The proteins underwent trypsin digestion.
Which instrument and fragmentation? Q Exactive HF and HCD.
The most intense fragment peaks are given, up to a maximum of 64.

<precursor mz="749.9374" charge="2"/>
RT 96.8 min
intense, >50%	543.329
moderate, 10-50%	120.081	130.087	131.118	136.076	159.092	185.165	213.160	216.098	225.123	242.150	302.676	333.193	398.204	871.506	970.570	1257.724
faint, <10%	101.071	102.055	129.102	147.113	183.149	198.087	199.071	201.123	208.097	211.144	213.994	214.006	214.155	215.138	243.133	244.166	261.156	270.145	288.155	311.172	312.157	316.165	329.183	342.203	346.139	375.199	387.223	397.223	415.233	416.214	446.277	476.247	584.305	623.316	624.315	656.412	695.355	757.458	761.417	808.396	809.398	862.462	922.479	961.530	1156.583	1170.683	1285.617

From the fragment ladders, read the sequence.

Converting the precursor at m/z 749.9374 (2+) to neutral mass gives 1497.860 Da.

The y ions, taken from the C-terminus, build up from water plus a proton (19.018):
y1 147.113: +128.095 = K
y2 333.193: +186.080 = W
y3 446.277: +113.084 = L/I
y4 543.329: +97.052 = P
y5 656.412: +113.083 = L/I
y6 757.458: +101.046 = T
y7 871.506: +114.048 = N
y8 970.570: +99.064 = V
y10 1170.683: +200.113 = a gap that could be L/I + S, or T + V
y11 1257.724: +87.041 = S
Final y -> MH+: 241.14 = a gap that could be L/I + Q

Start at 1.007 (a proton) and follow the b series from the N-terminus:
b2 242.150: +241.143 = a gap that could be L/I + Q
b3 329.183: +87.033 = S
b4 416.214: +87.031 = S

Given the precursor mass, the b ion at 416.214 and the y ion at 970.570 break bonds that are 113.09 apart: L/I

The steps fix {241.143}SSLVNTLPLWK, where a mass stands for residues that they leave open. Mass does not tell L from I, so L stands for either.

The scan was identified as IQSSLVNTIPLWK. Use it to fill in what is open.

241.143 Da is IQ, whose residues add up to 241.143.
Peptide mass: 1497.856 Da (calculated).

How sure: 0.99
Labelled peaks: y1 (147.113), y2 (333.193), y3 (446.277), y4 (543.329), y5 (656.412), y6 (757.458), y7 (871.506), y8 (970.570), y10 (1170.683), y11 (1257.724), b2 (242.150), b3 (329.183), b4 (416.214), y1-H2O (129.102), y1-NH3 (130.087), y2-NH3 (316.165), b2-NH3 (225.123), b3-H2O (311.172), b3-NH3 (312.157), b4-H2O (398.204), a2 (214.155), int. IP-CO (183.149), int. LV-CO (185.165), int. QS-H2O (198.087), int. SL (201.123), int. IP (211.144), int. LV (213.160), int. TI (215.138), int. QS (216.098), int. SSL-H2O (270.145), int. SSL (288.155), int. SSLV (387.223), int. PLW (397.223), immonium Q (101.071), immonium W (159.092)